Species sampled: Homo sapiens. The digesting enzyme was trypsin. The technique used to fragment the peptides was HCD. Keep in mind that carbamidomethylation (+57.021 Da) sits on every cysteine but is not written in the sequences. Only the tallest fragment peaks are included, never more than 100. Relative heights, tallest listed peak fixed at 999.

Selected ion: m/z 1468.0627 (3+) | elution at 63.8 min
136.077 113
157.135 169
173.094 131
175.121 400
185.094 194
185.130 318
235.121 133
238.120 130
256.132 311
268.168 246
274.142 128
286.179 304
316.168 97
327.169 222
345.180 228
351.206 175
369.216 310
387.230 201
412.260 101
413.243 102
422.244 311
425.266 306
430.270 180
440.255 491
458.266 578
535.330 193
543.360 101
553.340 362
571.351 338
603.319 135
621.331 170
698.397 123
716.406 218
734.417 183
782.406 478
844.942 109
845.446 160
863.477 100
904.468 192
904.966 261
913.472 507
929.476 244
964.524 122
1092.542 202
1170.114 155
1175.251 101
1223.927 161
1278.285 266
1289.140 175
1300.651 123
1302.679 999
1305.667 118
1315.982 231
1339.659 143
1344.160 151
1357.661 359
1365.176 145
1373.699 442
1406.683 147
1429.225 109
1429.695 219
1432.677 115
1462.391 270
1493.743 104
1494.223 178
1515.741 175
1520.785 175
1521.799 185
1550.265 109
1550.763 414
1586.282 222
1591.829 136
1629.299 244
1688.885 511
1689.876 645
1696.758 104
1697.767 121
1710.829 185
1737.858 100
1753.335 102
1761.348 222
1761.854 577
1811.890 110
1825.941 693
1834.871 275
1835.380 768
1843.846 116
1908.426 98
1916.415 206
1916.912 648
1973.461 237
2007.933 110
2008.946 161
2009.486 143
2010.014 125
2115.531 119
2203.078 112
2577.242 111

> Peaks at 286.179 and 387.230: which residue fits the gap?
Gap 101.051: threonine (T), residue mass 101.048.

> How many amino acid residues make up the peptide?
37 residues in total.

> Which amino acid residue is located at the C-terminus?
R, that is, arginine.

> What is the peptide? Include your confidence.
LATTALYFTYSALEEEMERNKDHPAFAPLYFPMELHR 99%

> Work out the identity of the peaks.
[(136.077, "Y immonium"), (157.135, "a2"), (173.094, "int(AT)"), (175.121, "y1"), (185.130, "b2"), (235.121, "int(HP)"), (256.132, "int(ATT-H2O)"), (268.168, "b3-H2O"), (274.142, "int(ATT)"), (286.179, "b3"), (316.168, "int(PAF)"), (345.180, "int(ATTA)"), (369.216, "b4-H2O"), (387.230, "b4"), (425.266, "y3"), (430.270, "a5"), (440.255, "b5-H2O"), (458.266, "b5"), (553.340, "b6-H2O"), (571.351, "b6"), (603.319, "y9++"), (716.406, "b7-H2O"), (734.417, "b7"), (782.406, "y6"), (844.942, "y14++"), (845.446, "y14++ M+1"), (863.477, "b8-H2O"), (904.468, "y15-H2O++"), (904.966, "y15-NH3++"), (913.472, "y15++"), (929.476, "y7"), (964.524, "b9-H2O"), (1092.542, "y8"), (1170.114, "y19++"), (1289.140, "b22++"), (1302.679, "y10"), (1357.661, "b23++"), (1406.683, "y35+++"), (1462.391, "parent-NH3+++"), (1520.785, "y12"), (1521.799, "y12 M+1"), (1550.265, "y25++"), (1550.763, "b27++"), (1591.829, "y13"), (1629.299, "y27++"), (1688.885, "y14"), (1689.876, "y14 M+1"), (1710.829, "y28++"), (1761.348, "y29++"), (1761.854, "y29++ M+1"), (1825.941, "y15"), (1834.871, "y30++"), (1835.380, "y30++ M+1"), (1916.415, "y31++"), (1916.912, "b17-H2O"), (2577.242, "b22")]